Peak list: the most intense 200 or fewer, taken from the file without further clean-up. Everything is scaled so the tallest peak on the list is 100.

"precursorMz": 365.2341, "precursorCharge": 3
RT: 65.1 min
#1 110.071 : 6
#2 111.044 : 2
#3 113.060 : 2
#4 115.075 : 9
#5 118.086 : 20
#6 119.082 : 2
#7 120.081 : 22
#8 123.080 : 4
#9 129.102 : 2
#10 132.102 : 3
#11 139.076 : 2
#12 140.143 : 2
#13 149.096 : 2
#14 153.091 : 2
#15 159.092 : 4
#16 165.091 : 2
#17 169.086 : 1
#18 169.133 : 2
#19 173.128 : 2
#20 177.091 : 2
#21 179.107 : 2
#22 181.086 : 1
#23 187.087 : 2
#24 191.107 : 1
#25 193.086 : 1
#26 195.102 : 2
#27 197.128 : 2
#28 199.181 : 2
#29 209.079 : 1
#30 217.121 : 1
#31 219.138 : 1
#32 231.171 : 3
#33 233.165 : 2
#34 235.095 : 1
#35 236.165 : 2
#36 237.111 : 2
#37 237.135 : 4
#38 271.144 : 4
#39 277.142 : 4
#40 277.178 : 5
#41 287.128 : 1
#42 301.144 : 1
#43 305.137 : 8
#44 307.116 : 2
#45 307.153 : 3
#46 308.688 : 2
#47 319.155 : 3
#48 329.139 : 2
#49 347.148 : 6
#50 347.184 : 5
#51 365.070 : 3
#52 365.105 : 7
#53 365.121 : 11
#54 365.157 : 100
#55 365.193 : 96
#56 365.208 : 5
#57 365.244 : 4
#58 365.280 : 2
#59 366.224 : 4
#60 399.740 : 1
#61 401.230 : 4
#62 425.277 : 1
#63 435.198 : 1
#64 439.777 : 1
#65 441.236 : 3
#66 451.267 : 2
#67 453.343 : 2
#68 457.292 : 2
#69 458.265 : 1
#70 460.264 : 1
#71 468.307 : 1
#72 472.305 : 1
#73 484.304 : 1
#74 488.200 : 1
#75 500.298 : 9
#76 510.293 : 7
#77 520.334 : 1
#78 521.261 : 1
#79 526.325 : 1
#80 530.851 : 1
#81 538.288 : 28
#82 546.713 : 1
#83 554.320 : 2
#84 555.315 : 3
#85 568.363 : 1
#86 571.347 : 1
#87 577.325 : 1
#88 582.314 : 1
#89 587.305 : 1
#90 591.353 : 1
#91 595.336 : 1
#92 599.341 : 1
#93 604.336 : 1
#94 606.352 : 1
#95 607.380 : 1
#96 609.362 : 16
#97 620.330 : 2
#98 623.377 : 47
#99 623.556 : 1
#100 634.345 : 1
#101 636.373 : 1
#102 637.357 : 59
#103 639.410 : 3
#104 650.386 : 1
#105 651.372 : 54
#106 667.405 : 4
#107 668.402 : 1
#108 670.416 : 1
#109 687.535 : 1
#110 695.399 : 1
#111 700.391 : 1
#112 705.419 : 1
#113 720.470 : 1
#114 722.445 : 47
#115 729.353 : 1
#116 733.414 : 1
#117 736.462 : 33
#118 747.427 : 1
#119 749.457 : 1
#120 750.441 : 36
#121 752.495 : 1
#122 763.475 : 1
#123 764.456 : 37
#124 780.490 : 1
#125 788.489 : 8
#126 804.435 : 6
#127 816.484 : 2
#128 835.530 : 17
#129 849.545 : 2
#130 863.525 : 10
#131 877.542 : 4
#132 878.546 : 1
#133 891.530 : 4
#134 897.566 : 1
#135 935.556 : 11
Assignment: VPFRHLLLV
Estimated probability: 99%
Competing matches: none
Mods: none
Formula: C54H88N14O10
Protein: T-cell surface glycoprotein CD4 (CD4, P01730)
Location: 5-13
Species: Homo sapiens
Precursor neutral mass: 1092.680 Da
Annotation: 110.071 -> immonium H, 118.086 -> y(1), 120.081 -> immonium F, 169.133 -> a(2), 197.128 -> b(2), 231.171 -> y(2), 401.230 -> int. PFR, 441.236 -> int. FRH, 472.305 -> a(4), 500.298 -> b(4), 520.334 -> int. RHLL, 538.288 -> int. PFRH, 554.320 -> int. FRHL, 609.362 -> a(5), 620.330 -> b(5)-NH3, 637.357 -> b(5), 651.372 -> int. PFRHL, 722.445 -> a(6), 733.414 -> b(6)-NH3, 750.441 -> b(6), 764.456 -> int. PFRHLL, 835.530 -> a(7), 863.525 -> b(7), 897.566 -> y(7)

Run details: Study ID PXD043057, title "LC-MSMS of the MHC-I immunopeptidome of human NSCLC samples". The biological material was derived from Homo sapiens. Experimental condition: material: lung tumor tissue; clinical group: non-small cell lung carcinoma; extract: MHC class I immunoprecipitation (W6/32), eluted peptides. There was no protease digestion in this experiment. Spectra from orbitrap.